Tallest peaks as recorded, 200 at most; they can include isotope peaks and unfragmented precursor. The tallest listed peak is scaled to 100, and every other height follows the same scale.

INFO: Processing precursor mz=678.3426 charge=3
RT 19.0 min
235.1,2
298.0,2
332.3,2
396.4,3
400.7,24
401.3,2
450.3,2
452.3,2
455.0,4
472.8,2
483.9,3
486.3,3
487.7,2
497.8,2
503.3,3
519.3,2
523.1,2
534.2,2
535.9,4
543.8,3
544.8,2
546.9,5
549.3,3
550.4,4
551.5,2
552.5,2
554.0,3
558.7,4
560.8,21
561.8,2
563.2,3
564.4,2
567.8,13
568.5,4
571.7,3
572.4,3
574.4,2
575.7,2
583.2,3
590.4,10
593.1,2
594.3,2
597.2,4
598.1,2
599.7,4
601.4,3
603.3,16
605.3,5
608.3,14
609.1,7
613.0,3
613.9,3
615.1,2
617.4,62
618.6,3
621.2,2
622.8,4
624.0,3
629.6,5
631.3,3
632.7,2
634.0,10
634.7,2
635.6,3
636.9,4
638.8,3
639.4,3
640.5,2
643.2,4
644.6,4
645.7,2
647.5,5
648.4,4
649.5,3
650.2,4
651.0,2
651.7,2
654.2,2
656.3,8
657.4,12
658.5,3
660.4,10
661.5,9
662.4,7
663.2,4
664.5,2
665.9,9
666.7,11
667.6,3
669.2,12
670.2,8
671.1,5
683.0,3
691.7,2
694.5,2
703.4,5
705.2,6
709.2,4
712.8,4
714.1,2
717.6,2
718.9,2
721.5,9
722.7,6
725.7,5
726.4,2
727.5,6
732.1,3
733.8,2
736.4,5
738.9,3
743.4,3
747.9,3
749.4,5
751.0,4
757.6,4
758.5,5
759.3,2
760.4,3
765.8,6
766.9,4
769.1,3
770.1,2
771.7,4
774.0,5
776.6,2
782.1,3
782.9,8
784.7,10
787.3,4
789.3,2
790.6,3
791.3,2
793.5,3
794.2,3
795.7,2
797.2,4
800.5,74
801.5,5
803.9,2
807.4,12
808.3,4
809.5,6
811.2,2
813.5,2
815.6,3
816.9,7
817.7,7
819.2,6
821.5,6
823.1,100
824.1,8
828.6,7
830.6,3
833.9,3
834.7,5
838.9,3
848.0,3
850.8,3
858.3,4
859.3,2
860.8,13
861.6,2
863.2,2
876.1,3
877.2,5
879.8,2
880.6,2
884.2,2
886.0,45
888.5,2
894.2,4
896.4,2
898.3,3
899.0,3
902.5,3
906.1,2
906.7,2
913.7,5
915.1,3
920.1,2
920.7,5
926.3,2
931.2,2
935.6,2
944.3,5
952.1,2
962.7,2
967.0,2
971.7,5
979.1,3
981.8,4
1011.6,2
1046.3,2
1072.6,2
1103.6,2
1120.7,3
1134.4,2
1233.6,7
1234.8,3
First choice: YVDTNNRQEIPLSPMQK (firm)
Mods: none
Formula: C87H141N25O29S
Precursor error: +0.6 ppm
Cleavages seen: 6 of 16
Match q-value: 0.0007
Protein match: DUF1410 domain-containing protein (MHJ_0445, Q4A9P0)
Residues: 258-274
Taxon: Mesomycoplasma hyopneumoniae
Residues whose order the peaks leave open: Y1-V2, D3-E9, P14-K17
Explained peaks:
400.7,y7(2+)
503.3,y4
560.8,b9(2+)
590.4,y5
608.3,b10-18(2+)
617.4,b10(2+)
665.9,b11(2+)
703.4,y6
800.5,y7
801.5,y7 iso1
886.0,y15(2+)
1233.6,b10
1234.8,b10 iso1

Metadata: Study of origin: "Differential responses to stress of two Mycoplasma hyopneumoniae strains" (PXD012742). Species listed for the study: Mesomycoplasma hyopneumoniae J and Mesomycoplasma hyopneumoniae 7448. Digested with trypsin. Peptides were fragmented with CID and the spectra were recorded on LTQ Orbitrap Elite. Fragment tolerance: 0.5 m/z.